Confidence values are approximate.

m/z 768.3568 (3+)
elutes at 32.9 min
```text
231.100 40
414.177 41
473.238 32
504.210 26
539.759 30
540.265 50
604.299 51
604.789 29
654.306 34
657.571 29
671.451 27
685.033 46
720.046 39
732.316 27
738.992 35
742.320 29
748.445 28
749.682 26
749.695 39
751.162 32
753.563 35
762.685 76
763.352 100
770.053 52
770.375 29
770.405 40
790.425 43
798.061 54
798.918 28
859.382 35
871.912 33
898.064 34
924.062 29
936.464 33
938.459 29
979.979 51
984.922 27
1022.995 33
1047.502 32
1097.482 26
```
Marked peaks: 539.759 is y9^2, 871.912 is y14^2, 936.464 is y15^2 +E, 979.979 is y16^2 +S, 1097.482 is b10, 762.685 is prec-NH3^3
Shortlist:
#1 GGETSEM(+15.99)YLIQPEDSSKPYR (45%)
#2 none of these (55%)

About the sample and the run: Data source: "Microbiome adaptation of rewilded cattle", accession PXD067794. This one is from Bos taurus. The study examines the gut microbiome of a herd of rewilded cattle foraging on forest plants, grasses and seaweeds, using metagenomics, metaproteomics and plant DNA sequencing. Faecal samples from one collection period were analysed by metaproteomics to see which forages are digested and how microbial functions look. Experimental condition: material: feces; setting: rewilded free-ranging herd, forest and coastal foraging; extract: microbial cell protein, in-gel tryptic digest. Protease: trypsin. The instrument was timsTOF Pro.